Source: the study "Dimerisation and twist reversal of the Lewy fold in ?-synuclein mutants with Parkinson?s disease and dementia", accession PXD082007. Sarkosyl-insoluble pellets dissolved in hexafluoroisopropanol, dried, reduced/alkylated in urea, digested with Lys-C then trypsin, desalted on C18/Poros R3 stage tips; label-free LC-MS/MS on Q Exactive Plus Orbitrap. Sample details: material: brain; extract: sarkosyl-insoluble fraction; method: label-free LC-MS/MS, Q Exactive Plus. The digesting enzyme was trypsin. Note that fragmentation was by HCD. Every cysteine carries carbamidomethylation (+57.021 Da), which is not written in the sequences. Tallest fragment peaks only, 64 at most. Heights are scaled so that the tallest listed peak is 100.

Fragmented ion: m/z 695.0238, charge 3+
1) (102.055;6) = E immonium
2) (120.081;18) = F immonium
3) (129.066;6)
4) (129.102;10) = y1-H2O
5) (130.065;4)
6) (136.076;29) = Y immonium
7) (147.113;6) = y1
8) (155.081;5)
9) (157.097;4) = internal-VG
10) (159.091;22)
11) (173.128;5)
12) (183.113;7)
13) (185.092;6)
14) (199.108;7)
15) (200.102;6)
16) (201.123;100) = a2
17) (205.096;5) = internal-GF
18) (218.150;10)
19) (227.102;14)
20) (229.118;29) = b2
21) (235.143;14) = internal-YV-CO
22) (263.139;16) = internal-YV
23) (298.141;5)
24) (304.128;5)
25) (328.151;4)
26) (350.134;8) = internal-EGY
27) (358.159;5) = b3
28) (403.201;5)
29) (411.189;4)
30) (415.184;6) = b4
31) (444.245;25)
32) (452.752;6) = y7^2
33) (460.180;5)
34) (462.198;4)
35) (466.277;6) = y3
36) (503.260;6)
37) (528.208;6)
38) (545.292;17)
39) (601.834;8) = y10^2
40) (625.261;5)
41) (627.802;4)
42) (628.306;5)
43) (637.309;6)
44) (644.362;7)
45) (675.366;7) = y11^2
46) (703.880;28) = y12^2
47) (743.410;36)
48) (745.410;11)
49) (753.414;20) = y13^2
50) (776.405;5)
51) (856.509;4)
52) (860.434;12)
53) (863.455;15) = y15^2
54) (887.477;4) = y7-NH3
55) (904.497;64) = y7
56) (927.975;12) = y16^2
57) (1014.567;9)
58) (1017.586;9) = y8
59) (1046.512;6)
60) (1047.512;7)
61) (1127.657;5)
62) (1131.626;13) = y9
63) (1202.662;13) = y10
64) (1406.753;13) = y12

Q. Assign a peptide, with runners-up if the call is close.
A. N(deam)LEGYVGFANLPNQVYRK
Probability: 98%
Alternative assignments: none found

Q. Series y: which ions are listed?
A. y1, y3, y7, y8, y9, y10, y11, y12, y13, y15 and y16.